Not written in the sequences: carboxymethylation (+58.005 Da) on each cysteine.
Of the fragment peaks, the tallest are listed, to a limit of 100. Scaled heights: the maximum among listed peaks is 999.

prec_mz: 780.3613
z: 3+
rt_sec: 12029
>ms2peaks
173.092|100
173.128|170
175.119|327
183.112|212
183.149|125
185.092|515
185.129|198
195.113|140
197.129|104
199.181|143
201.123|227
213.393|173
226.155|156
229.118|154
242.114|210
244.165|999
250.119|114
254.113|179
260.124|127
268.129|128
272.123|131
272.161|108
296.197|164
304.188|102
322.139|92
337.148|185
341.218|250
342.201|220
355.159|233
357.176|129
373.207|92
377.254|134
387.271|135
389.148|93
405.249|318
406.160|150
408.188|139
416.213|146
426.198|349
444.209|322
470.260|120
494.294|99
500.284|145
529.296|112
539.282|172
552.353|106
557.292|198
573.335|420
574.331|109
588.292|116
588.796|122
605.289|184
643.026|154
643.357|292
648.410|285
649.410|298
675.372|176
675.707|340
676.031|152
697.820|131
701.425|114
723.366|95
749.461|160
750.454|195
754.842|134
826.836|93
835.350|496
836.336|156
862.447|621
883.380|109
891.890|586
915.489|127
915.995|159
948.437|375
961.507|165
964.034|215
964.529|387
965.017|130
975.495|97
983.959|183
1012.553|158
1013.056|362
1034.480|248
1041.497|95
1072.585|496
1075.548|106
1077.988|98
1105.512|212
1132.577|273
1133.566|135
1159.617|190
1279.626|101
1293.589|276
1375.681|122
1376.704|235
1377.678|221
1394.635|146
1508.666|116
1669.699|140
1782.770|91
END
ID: SPSTAILCNTCGNVCKGEVLR (very strong, 99%)
PTMs: only the fixed ones
Formula: C94H159N27O36S3
Mass error: +0.7 ppm
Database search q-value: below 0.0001
Source protein: Actin-binding LIM protein 2 (ABLIM2, A0A8I3WQM9)
Position in protein: 22-42
Taxon: Callithrix jacchus
Observed mass: 2338.062 Da
Marked peaks: 175.12 y1, 387.27 y3, 573.34 y5, 701.43 y6, 862.45 y7, 961.51 y8, 1075.55 y9, 1132.58 y10, 1293.59 y11, 1394.64 y12, 697.82 y12++, 1508.67 y13, 754.84 y13++, 1669.70 y14, 835.35 y14++, 1782.77 y15, 891.89 y15++, 948.44 y16++, 983.96 y17++, 1034.48 y18++, 1077.99 y19++, 185.09 b2, 272.12 b3, 444.21 b5, 557.29 b6, 826.84 y14-NH3++, 883.38 y15-NH3++, 254.11 b3-H2O, 355.16 b4-H2O, 426.20 b5-H2O, 539.28 b6-H2O, 416.21 a5, 529.30 a6, 242.11 int(STA-H2O), 260.12 int(STA), 342.20 int(EVL), 357.18 int(PSTA), 373.21 int(STAI), 389.15 int(LCN), 470.26 int(PSTAI)

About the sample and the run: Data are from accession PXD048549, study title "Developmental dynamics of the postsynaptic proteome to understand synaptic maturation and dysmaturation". Species in the dataset: Callithrix jacchus and Mus musculus. Sample conditions: health: normal; time: adult; extract: postsynaptic density fraction. Digestion protease: trypsin. Which instrument and fragmentation? Q Exactive HF-X and HCD.